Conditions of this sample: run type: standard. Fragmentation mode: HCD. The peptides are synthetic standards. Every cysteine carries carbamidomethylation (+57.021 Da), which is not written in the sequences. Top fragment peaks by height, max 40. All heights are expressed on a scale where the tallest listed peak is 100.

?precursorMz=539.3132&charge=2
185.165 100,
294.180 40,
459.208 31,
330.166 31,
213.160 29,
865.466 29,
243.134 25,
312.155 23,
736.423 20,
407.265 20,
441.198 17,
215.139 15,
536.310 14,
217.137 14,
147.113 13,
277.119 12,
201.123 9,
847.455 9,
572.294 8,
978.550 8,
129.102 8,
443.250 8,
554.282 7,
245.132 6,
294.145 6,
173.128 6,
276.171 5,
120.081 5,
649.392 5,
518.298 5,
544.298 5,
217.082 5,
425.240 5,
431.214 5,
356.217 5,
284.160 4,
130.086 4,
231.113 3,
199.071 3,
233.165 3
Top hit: VLESIEIFK - 99%
PTMs: none
Monoisotopic mass: 1076.6118 Da
Explained intensity: 83%
Precursor neutral mass: 1076.612 Da
Stretches of unproven order: none
Annotated peaks: 185.165 (a2), 294.180 (y2), 459.208 (int. ESIE), 330.166 (int. LES), 213.160 (b2), 865.466 (y7), 243.134 (int. LE), 312.155 (int. LES-H2O), 736.423 (y6), 407.265 (y3), 215.139 (int. LE-CO), 536.310 (y4), 147.113 (y1), 201.123 (int. SI), 847.455 (y7-H2O), 978.550 (y8), 129.102 (y1-H2O), 443.250 (int. LESI), 173.128 (int. SI-CO), 276.171 (y2-H2O), 120.081 (immonium F), 649.392 (y5), 518.298 (y4-H2O), 217.082 (int. ES), 356.217 (int. IEI), 130.086 (y1-NH3), 199.071 (int. ES-H2O)